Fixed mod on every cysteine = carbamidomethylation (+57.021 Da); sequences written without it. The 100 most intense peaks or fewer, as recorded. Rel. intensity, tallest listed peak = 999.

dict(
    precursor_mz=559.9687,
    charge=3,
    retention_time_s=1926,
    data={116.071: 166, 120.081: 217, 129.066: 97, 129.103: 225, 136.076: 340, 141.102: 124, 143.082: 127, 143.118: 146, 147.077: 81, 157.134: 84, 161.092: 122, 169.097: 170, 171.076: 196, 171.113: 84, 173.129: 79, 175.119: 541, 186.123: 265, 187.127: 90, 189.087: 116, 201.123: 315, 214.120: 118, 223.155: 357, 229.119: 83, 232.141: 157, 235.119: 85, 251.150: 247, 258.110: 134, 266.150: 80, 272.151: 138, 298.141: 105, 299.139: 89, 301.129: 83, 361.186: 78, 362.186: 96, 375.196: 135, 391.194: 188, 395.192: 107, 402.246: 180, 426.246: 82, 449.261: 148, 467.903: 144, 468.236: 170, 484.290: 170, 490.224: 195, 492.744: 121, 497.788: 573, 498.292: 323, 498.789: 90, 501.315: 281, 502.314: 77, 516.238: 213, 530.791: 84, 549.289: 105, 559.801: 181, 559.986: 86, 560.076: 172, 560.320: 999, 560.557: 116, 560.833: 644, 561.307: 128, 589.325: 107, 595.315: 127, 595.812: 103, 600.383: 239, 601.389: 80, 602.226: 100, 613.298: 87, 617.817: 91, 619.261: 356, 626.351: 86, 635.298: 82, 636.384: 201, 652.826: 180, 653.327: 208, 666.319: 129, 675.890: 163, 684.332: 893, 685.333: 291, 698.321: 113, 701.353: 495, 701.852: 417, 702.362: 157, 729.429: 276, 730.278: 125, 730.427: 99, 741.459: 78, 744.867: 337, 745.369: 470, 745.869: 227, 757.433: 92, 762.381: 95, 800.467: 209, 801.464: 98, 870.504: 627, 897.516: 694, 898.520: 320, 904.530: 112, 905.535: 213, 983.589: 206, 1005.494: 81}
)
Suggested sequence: GSGDKAPAPPAEVVLNR
P(correct): 0.99
Other candidates: -
Chemical formula: C72H120N22O24 | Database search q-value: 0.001 | From protein: Lipoprotein (FRAAL6195, Q0RCK6) | Protein's organism: Frankia alni | Precursor neutral mass: 1676.884 Da | Peptide ends: one end was not made by the enzyme
Assignments:
y1 175.119
int PAP 266.150
int PAE 298.141
b9^2 391.194
int PPAE 395.192
y3 402.246
y8^2 449.261
y4-NH3 484.290
y9^2 497.788
y9^2 M+1 498.292
y9^2 M+2 498.789
y4 501.315
y4 M+1 502.314
b6 516.238
y5 600.383
y5 M+1 601.389
b7 613.298
b8-H2O 666.319
b8 684.332
b8 M+1 685.333
y6 729.429
y6 M+1 730.427
y7 800.467
y7 M+1 801.464
y8 897.516
y8 M+1 898.520

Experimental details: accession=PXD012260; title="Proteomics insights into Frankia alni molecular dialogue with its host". Sample: Frankia alni ACN14a. The protease here was trypsin. Acquisition was done on Q Exactive.